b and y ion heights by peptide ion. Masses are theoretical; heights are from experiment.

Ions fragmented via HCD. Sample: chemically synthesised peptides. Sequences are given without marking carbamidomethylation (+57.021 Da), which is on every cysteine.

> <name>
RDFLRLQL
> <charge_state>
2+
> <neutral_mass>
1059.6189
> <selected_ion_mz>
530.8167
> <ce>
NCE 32
# MZ	Relative intensity %	assignment
789.498	100	y6+
344.698	79	b5++
904.525	77	y7+
465.269	71	b7++
272.135	59	b2+
132.102	46	y1+
532.288	45	b4+
419.204	36	b3+
260.160	28	y2+
642.430	17	y5+
401.240	15	b6++
529.346	13	y4+
801.473	10	b6+
373.245	9	y3+

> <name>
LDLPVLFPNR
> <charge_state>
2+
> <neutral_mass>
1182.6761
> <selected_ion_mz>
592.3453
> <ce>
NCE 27
# MZ	Relative intensity %	assignment
421.748	100	y7++
842.488	86	y7+
646.367	37	y5+
533.283	30	y4+
478.290	28	y8++
386.215	22	y3+
229.118	19	b2+
745.436	15	y6+
342.202	9	b3+
538.324	6	b5+
955.572	5	y8+
651.408	4	b6+
1070.599	4	y9+
439.255	3	b4+
798.476	2	b7+
175.119	1	y1+

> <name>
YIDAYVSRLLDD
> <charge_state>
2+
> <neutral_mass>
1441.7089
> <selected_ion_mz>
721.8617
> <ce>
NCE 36
# MZ	Relative intensity %	assignment
1166.569	100	y10+
1051.542	52	y9+
817.441	45	y7+
980.505	43	y8+
392.182	39	b3+
718.373	36	y6+
277.155	21	b2+
249.072	9	y2+
968.484	8	b8+
463.219	7	b4+
631.341	7	y5+
1279.653	7	y11+
1081.568	4	b9+
134.045	3	y1+
362.156	1	y3+
626.282	1	b5+
1194.652	1	b10+

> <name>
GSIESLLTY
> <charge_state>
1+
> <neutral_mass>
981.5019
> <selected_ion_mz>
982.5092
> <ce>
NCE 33
# MZ	Relative intensity %	assignment
283.129	100	y2+
587.304	98	b6+
387.187	81	b4+
474.219	75	b5+
258.145	62	b3+
801.435	52	b8+
700.388	37	b7+
182.081	29	y1+